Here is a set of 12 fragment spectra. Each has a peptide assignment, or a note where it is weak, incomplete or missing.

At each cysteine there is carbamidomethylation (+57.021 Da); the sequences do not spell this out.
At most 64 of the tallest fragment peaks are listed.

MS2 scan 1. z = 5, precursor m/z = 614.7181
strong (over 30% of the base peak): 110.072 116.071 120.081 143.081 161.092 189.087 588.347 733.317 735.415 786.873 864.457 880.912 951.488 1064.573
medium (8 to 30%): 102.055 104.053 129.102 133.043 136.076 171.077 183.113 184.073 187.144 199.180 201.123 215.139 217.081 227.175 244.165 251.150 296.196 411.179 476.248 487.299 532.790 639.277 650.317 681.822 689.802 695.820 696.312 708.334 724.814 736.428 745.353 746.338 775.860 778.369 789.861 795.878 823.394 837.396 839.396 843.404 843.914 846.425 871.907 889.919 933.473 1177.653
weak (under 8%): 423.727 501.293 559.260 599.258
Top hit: STCLHMAAGNGHLDIVTLILSEFTSRPK isolated at M+1 (prob. 0.99)
Explained intensity: 68%
Bond coverage: 14 of 27
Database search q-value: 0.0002
Residues whose order the peaks leave open: S1-T2, C3-H5, M6-D14, S25-R26, P27-K28
Matched peaks: y2+ 244.165 | y4+ 487.299 | y5+ 588.347 | y6+ 735.415 | y7+ 864.457 | y8+ 951.488 | y8++ 476.248 | y9+ 1064.573 | y9++ 532.790 | y10+ 1177.653 | b2+ 189.087 | b5+ 599.258 | b14++ 733.317 | b15++ 789.861 | b16++ 839.396 | b17++ 889.919 | y1-H2O+ 129.102 | y7-H2O++ 423.727 | y8-H2O+ 933.473 | b2-H2O+ 171.077 | b17-H2O++ 880.912 | a2+ 161.092 | int(AA) 143.081 | int(VT-H2O) 183.113 | int(TL-CO) 187.144 | int(LI-CO) 199.180 | int(VT) 201.123 | int(TL) 215.139 | int(SE) 217.081 | int(LI) 227.175 | int(LH) 251.150 | int(CLH) 411.179 | Imm-E 102.055 | Imm-M 104.053 | Imm-H 110.072 | Imm-F 120.081 | Imm-C(cam) 133.043

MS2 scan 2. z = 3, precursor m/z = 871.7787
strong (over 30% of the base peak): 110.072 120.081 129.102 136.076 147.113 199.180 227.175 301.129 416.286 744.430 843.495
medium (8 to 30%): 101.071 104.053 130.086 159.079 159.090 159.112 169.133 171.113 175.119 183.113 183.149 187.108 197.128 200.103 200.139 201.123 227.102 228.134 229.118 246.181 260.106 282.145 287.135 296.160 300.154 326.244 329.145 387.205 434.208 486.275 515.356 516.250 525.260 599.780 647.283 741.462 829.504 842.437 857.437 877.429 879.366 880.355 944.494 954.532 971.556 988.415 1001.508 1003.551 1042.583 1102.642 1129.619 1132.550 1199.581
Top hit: ILVCPPTYGMYSVSAQVNDVGLVK isolated at M+3 (prob. 0.99)
Explained intensity: 60%
Bond coverage: 15 of 23
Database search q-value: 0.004
Residues whose order the peaks leave open: P5-Y8, Y11-V13, N18-D19, G21-L22
Matched peaks: y1+ 147.113 | y2+ 246.181 | y4+ 416.286 | y5+ 515.356 | y7+ 744.430 | y8+ 843.495 | y9+ 971.556 | y10+ 1042.583 | y11+ 1129.619 | b2+ 227.175 | b3+ 326.244 | b4+ 486.275 | b8+ 944.494 | b9+ 1001.508 | b10+ 1132.550 | y1-H2O+ 129.102 | y1-NH3+ 130.086 | y9-NH3+ 954.532 | a2+ 199.180 | int(SV-CO) 159.112 | int(GL) 171.113 | int(SV) 187.108 | int(AQ) 200.103 | int(QV-CO) 200.139 | int(QV) 228.134 | int(VC) 260.106 | int(SAQ) 287.135 | int(PPT) 296.160 | int(VND) 329.145 | int(PPTYGM) 647.283 | Imm-Q 101.071 | Imm-M 104.053 | Imm-Y 136.076

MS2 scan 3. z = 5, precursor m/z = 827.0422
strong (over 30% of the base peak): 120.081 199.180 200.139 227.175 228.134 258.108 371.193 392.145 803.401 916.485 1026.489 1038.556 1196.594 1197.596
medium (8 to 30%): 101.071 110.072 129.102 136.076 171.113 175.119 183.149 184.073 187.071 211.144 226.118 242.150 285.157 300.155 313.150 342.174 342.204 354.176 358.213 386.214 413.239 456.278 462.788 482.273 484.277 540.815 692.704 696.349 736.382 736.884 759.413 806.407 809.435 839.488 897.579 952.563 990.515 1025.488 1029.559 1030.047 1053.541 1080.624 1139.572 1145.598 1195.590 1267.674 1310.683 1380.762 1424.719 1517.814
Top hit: IIDAAPQGAKPLFIQFEDVPTNFVHLTLHIGTSATPNR isolated at M+2 (prob. 0.70); IIDAAPQGAKPLFIQ[Deamidated]FEDVPTNFVHLTLHIGTSATPNR isolated at M+1 (prob. 0.10); IIDAAPQ[Deamidated]GAKPLFIQFEDVPTNFVHLTLHIGTSATPNR isolated at M+1 (prob. 0.05)
Deamidation and a 13C precursor both add about 1 Da.
Matched peaks, taking the likeliest candidate: y1+ 175.119 | y3+ 386.214 | y8+ 803.401 | y9+ 916.485 | y10+ 1053.541 | y12+ 1267.674 | y13+ 1380.762 | y14+ 1517.814 | y14++ 759.413 | y19++ 1038.556 | y19+++ 692.704 | y21++ 1145.598 | b2+ 227.175 | b3+ 342.204 | b4+ 413.239 | b5+ 484.277 | y19-NH3++ 1030.047 | a2+ 199.180 | a5+ 456.278 | int(DAA) 258.108 | int(IDA) 300.155 | int(PTN) 313.150 | int(APQG) 354.176 | int(PLF) 358.213 | int(IDAA) 371.193 | int(FED) 392.145 | int(PQGAK) 482.273 | int(PTNFVH) 696.349 | Imm-Q 101.071 | Imm-H 110.072 | Imm-F 120.081

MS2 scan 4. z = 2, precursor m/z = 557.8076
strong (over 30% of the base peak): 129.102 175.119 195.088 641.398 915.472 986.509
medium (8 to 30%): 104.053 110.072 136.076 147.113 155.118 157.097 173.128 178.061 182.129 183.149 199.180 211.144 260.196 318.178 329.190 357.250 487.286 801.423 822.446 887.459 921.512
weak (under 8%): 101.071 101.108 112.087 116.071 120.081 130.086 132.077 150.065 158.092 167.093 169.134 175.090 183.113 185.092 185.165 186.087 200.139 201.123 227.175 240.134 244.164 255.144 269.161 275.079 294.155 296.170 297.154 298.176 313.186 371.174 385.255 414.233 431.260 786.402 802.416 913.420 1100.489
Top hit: KANCPIIE[Methyl]R (prob. 0.90)
Explained intensity: 31%
Bond coverage: 7 of 8
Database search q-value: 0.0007
Residues whose order the peaks leave open: P5-I6
Matched peaks: y1+ 175.119 | y2+ 318.178 | y3+ 431.260 | y5+ 641.398 | y6+ 801.423 | y7+ 915.472 | y8+ 986.509 | b2+ 200.139 | y1-NH3+ 158.092 | y3-NH3+ 414.233 | b2-H2O+ 182.129 | b2-NH3+ 183.113 | b3-H2O+ 296.170 | b3-NH3+ 297.154 | a1+ 101.108 | int(CPI) 371.174 | Imm-R-NH3 112.087

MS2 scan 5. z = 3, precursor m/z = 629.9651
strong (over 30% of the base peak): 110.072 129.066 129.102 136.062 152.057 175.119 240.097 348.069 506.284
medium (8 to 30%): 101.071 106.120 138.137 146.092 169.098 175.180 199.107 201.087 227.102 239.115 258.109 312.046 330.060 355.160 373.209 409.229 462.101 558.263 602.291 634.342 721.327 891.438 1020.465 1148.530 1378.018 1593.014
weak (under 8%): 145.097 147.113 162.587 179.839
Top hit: QQPEQQQEEQQPPHR isolated at M+1 (prob. 0.90)
Explained intensity: 50%
Bond coverage: 6 of 14
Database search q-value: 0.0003
Residues whose order the peaks leave open: Q1-Q6, Q7-E8, E9-Q10, P13-H14
Matched peaks: y1+ 175.119 | y3+ 409.229 | y4+ 506.284 | y5+ 634.342 | y7+ 891.438 | y9+ 1148.530 | b2-H2O+ 239.115 | b2-NH3+ 240.097 | b6-H2O+ 721.327 | a1+ 101.071 | int(PE-CO) 199.107 | int(PE) 227.102 | int(EQ) 258.109 | int(QPE) 355.160 | Imm-H 110.072

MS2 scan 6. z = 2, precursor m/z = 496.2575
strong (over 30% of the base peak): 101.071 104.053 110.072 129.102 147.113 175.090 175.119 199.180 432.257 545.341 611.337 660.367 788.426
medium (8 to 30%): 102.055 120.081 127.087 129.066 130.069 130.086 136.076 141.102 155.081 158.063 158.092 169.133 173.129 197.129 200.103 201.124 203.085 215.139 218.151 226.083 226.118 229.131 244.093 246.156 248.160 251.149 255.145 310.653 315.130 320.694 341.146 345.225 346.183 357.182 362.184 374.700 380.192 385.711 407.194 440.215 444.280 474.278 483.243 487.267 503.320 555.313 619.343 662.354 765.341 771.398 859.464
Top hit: MAQDISVAR isolated at M+1 (prob. 0.99)
Explained intensity: 43%
Bond coverage: 8 of 8
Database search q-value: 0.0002
Residues whose order the peaks leave open: none
Matched peaks: y1+ 175.119 | y2+ 246.156 | y3+ 345.225 | y4+ 432.257 | y5+ 545.341 | y6+ 660.367 | y7+ 788.426 | y8+ 859.464 | b2+ 203.085 | y1-NH3+ 158.092 | y2-NH3+ 229.131 | y7-NH3+ 771.398 | y7-H2O++ 385.711 | a2+ 175.090 | int(AQD) 315.130 | Imm-Q 101.071 | Imm-M 104.053

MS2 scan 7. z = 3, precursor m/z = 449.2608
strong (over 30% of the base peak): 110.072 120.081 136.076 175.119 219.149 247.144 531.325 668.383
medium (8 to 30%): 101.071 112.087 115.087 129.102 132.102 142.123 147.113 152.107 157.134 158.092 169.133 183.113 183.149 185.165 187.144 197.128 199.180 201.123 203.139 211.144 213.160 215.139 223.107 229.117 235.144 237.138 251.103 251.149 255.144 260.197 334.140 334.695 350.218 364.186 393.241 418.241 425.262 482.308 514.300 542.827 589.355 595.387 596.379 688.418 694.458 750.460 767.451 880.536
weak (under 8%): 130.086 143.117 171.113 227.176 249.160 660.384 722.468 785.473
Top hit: LTSYLVHLGSVR isolated at M+1 (prob. 0.99)
Explained intensity: 34%
Bond coverage: 7 of 11
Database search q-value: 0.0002
Residues whose order the peaks leave open: L1-T2, S3-Y4, G9-V11
Matched peaks: y1+ 175.119 | y4+ 418.241 | y5+ 531.325 | y6+ 668.383 | y6++ 334.695 | y7+ 767.451 | y8+ 880.536 | b2+ 215.139 | y1-NH3+ 158.092 | y5-NH3+ 514.300 | b2-H2O+ 197.128 | a2+ 187.144 | int(LVH) 350.218 | int(SYL) 364.186 | Imm-H 110.072 | Imm-R-NH3 112.087 | Imm-Y 136.076

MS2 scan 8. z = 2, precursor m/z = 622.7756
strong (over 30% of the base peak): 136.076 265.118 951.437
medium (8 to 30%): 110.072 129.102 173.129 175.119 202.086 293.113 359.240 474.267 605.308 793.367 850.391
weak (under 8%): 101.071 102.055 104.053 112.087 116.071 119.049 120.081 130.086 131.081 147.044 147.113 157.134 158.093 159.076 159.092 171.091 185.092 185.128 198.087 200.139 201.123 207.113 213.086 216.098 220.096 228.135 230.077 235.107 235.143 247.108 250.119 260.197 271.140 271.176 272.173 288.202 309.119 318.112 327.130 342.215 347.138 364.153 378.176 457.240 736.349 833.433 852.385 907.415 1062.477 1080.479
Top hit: YETGGMMDALR isolated at M+1 (prob. 0.99)
Explained intensity: 74%
Bond coverage: 10 of 10
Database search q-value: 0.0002
Residues whose order the peaks leave open: none
Matched peaks: y1+ 175.119 | y2+ 288.202 | y3+ 359.240 | y4+ 474.267 | y5+ 605.308 | y6+ 736.349 | y7+ 793.367 | y8+ 850.391 | y9+ 951.437 | y10+ 1080.479 | b2+ 293.113 | y1-NH3+ 158.093 | y2-NH3+ 271.176 | y3-NH3+ 342.215 | y4-NH3+ 457.240 | y10-H2O+ 1062.477 | a2+ 265.118 | int(TG-CO) 131.081 | int(AL-CO) 157.134 | int(TG) 159.076 | int(AL) 185.128 | int(TGG-H2O) 198.087 | int(TGG) 216.098 | int(MDA) 318.112 | int(TGGM) 347.138 | Imm-E 102.055 | Imm-M 104.053 | Imm-R-NH3 112.087 | Imm-Y 136.076

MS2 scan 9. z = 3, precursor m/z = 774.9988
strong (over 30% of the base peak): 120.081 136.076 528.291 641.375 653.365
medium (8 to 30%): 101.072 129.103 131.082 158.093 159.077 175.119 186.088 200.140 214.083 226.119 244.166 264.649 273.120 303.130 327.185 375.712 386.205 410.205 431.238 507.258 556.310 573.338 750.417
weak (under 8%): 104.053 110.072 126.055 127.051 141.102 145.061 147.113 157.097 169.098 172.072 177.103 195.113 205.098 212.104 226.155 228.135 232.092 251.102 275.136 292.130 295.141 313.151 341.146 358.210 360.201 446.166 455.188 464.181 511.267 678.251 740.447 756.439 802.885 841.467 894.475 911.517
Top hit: SSGAST[Phospho]PNYGMDYGNVLPAGQR isolated at M+1 (prob. 0.40); SSGASTPNYGMDY[Phospho]GNVLPAGQR isolated at M+1 (prob. 0.20); SSGASTPNY[Phospho]GMDYGNVLPAGQR isolated at M+1 (prob. 0.15); SSGAS[Phospho]TPNYGMDYGNVLPAGQR isolated at M+1 (prob. 0.10)
The site of the modification is ambiguous.
Matched peaks, taking the likeliest candidate: y1+ 175.119 | y3+ 360.201 | y4+ 431.238 | y5+ 528.291 | y5++ 264.649 | y6+ 641.375 | y7+ 740.447 | y9+ 911.517 | b3+ 232.092 | b4+ 303.130 | y1-NH3+ 158.093 | y5-NH3+ 511.267 | y9-NH3+ 894.475 | b3-H2O+ 214.083 | a4+ 275.136 | int(PAG) 226.119 | Imm-Q 101.072 | Imm-M 104.053 | Imm-Y 136.076

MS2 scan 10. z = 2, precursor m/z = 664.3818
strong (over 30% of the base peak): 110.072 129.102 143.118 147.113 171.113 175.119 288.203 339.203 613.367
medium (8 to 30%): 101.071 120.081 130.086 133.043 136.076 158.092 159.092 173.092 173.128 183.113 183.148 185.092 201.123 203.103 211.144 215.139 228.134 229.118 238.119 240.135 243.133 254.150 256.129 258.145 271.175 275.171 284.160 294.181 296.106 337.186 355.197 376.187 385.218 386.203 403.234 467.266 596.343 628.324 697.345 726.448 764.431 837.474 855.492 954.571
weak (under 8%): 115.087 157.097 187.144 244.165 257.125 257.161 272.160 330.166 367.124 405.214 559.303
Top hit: VATTVELPLQQK isolated at M+1 (prob. 0.99)
Explained intensity: 46%
Bond coverage: 9 of 11
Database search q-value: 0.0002
Residues whose order the peaks leave open: V1-A2, P8-L9
Matched peaks: y1+ 147.113 | y2+ 275.171 | y3+ 403.234 | y5+ 613.367 | y6+ 726.448 | y7+ 855.492 | y8+ 954.571 | b2+ 171.113 | b3+ 272.160 | y1-H2O+ 129.102 | y1-NH3+ 130.086 | y2-H2O+ 257.161 | y2-NH3+ 258.145 | y3-H2O+ 385.218 | y3-NH3+ 386.203 | y5-NH3+ 596.343 | y7-H2O+ 837.474 | b3-H2O+ 254.150 | b4-H2O+ 355.197 | a2+ 143.118 | a3+ 244.165 | int(TVE) 330.166 | int(PLQ) 339.203 | Imm-Q 101.071

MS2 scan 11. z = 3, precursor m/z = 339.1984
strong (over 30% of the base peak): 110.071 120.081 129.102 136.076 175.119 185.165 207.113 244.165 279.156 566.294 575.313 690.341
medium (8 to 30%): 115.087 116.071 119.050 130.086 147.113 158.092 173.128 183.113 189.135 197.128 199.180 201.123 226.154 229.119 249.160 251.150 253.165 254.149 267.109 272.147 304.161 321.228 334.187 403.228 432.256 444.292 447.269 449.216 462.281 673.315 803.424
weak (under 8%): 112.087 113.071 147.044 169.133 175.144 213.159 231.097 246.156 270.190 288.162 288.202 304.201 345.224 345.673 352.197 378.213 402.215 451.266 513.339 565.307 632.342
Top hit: VILDE[Methyl]KER (prob. 0.90)
Explained intensity: 27%
Bond coverage: 6 of 7
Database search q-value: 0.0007
Residues whose order the peaks leave open: V1-I2
Matched peaks: y1+ 175.119 | y2+ 304.161 | y3+ 432.256 | y4+ 575.313 | y4++ 288.162 | y5+ 690.341 | y5++ 345.673 | y6+ 803.424 | y6++ 402.215 | b2+ 213.159 | y1-NH3+ 158.092 | y4-H2O++ 279.156 | y5-NH3+ 673.315 | a2+ 185.165 | Imm-R-NH3 112.087

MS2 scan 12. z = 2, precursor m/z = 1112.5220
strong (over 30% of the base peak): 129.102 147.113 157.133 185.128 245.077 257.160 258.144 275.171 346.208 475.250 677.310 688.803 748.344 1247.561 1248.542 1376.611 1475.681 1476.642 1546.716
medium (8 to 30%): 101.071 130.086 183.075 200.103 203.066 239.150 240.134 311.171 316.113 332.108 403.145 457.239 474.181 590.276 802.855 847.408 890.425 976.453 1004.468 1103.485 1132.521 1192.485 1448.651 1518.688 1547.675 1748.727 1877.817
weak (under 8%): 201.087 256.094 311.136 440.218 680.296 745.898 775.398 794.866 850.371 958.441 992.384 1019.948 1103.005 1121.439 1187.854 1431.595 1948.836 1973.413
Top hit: ALATFDRDNQDEVASDEAQK isolated at M+1 (prob. 0.99)
Explained intensity: 82%
Bond coverage: 15 of 19
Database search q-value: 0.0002
Residues whose order the peaks leave open: A1-L2, A3-D6
Matched peaks: y1+ 147.113 | y2+ 275.171 | y3+ 346.208 | y4+ 475.250 | y5+ 590.276 | y6+ 677.310 | y7+ 748.344 | y8+ 847.408 | y9+ 976.453 | y14++ 802.855 | y18++ 1019.948 | b2+ 185.128 | b7+ 775.398 | b8+ 890.425 | b9+ 1004.468 | b10+ 1132.521 | b11+ 1247.561 | b12+ 1376.611 | b12++ 688.803 | b13+ 1475.681 | b14+ 1546.716 | b17+ 1877.817 | b18+ 1948.836 | y1-H2O+ 129.102 | y1-NH3+ 130.086 | y2-H2O+ 257.160 | y2-NH3+ 258.144 | y4-H2O+ 457.239 | y9-H2O+ 958.441 | y13-NH3+ 1431.595 | b12-NH3++ 680.296 | a2+ 157.133 | precursor-H2O++ 1103.005 | precursor-NH3++ 1103.485 | int(EA-H2O) 183.075 | int(AQ) 200.103 | int(EA) 201.087 | int(SD) 203.066 | int(DE) 245.077 | int(DEA) 316.113 | int(SDE) 332.108 | int(ASDE) 403.145 | Imm-Q 101.071

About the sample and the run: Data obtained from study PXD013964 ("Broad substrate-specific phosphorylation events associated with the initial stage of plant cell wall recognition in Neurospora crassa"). This sample is of Neurospora crassa origin. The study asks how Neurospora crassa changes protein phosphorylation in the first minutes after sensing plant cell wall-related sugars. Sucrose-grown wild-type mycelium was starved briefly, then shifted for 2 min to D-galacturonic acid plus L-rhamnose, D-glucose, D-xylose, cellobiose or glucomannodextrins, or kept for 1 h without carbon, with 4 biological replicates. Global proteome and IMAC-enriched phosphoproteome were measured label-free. The digest was prepared with trypsin. Acquisition was done on Q Exactive.